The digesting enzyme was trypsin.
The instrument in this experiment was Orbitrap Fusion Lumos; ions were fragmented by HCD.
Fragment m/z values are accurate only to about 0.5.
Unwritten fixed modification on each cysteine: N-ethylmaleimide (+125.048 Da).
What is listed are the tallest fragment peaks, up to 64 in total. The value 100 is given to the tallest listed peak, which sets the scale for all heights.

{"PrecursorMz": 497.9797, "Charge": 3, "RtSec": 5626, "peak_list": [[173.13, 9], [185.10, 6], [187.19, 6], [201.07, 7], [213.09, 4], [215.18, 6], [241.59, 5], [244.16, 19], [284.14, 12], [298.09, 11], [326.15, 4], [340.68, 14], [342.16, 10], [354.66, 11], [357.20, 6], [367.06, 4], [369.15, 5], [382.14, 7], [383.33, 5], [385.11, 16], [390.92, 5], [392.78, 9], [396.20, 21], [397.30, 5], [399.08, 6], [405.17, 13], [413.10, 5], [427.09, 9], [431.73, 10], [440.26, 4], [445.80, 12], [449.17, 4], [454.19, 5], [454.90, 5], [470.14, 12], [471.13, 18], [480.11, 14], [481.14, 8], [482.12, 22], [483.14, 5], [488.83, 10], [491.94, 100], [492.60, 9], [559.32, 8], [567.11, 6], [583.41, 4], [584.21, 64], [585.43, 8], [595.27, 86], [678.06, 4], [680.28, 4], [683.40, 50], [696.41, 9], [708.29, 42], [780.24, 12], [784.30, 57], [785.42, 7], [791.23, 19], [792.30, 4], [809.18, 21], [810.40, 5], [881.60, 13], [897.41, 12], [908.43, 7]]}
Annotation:
185.10 → b3++
241.59 → b4++
244.16 → y2
298.09 → b5++
342.16 → y6++
354.66 → b6++
357.20 → y3
369.15 → b3
392.78 → y7++
396.20 → b7-H2O++
405.17 → b7++
445.80 → b8-H2O++
449.17 → y8++
471.13 → y4
482.12 → b4
483.14 → b4 isotope
491.94 → p-H2O+++
584.21 → y5
595.27 → b5
683.40 → y6
708.29 → b6
784.30 → y7
785.42 → y7 isotope
897.41 → y8
908.43 → b8
Matches:
1. PRDILLTVINLPK (prob. 0.99)
Formula: C69H122N18O18
Precursor error: -0.8 ppm
Bond coverage: 9 of 12
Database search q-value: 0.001
Neutral mass: 1490.917 Da
Residues the ladder does not order: P1-D3, P12-K13